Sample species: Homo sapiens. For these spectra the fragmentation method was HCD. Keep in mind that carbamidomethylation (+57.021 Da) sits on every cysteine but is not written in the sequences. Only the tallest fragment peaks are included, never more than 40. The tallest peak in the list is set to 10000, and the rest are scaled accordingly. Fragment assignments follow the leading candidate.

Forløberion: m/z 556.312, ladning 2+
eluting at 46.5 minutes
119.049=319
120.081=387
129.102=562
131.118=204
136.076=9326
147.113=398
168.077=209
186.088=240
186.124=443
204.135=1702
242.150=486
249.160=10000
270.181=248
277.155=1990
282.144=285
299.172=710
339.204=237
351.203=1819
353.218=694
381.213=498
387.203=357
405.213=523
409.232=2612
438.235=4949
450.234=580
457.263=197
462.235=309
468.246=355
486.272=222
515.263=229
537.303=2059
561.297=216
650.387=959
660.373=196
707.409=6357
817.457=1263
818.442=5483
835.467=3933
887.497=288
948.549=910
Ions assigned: 249.160 (a2), 136.076 (imm Y), 707.409 (y7), 818.442 (y8-NH3), 438.235 (y4), 835.467 (y8), 409.232 (y8-H2O++), 537.303 (y5), 277.155 (b2), 351.203 (y3), 204.135 (y2), 817.457 (y8-H2O), 650.387 (y6), 948.549 (y9), 299.172 (internal-LQG), 129.102 (y1-H2O), 405.213 (b3), 242.150 (internal-LQ), 186.124 (y2-H2O), 147.113 (y1), 120.081 (imm F), 387.203 (b3-H2O), 462.235 (b4), 270.181 (internal-GLV), 186.088 (internal-QG)
Proposed peptide: YLQGLVSFGK [0.99]
Formula: C53H82N12O14 | Theoretical neutral mass: 1110.6073 Da | Intensity explained: 92% | Protein: Kallikrein-4 (KLK4, Q9Y5K2) | Species: Homo sapiens | Measured neutral mass: 1110.609 Da